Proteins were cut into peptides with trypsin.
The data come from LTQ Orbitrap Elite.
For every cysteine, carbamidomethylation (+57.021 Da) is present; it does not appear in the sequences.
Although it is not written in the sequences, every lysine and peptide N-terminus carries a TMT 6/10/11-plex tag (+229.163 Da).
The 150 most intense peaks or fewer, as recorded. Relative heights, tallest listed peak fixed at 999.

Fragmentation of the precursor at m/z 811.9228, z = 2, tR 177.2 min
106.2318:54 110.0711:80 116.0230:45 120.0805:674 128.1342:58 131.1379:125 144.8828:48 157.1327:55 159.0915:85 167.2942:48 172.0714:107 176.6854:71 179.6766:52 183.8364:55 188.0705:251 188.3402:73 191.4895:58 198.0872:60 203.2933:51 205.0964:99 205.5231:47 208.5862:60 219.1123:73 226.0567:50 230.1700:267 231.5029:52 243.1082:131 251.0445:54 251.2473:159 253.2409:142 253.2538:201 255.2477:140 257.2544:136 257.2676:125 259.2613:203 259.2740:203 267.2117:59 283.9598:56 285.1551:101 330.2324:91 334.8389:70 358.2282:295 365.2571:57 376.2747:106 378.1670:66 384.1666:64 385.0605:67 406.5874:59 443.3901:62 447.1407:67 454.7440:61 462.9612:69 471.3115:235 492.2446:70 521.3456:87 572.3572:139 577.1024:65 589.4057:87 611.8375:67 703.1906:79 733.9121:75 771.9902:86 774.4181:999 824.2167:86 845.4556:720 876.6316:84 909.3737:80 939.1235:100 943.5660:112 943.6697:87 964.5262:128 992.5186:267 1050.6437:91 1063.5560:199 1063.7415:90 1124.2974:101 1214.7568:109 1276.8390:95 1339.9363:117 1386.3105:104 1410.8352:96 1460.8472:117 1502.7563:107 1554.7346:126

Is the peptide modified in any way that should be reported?
None to report.

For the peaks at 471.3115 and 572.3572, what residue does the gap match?
Spacing 101.0457 -> threonine (T), residue mass 101.0477.

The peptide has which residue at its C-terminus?
It is tryptophan (W).

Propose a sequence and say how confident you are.
QITSDAFALGNAW (high)

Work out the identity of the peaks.
120.0805 F immonium
128.1342 tag reporter
131.1379 tag reporter
159.0915 W immonium
205.0964 y(1)
230.1700 intact tag
243.1082 GNA internal
285.1551 LGN internal
330.2324 a(1)
358.2282 b(1)
471.3115 b(2)
572.3572 b(3)
774.4181 b(5)
845.4556 b(6)
964.5262 a(7)
992.5186 b(7)
1063.5560 b(8)

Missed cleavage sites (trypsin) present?
Zero.

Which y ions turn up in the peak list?
y1.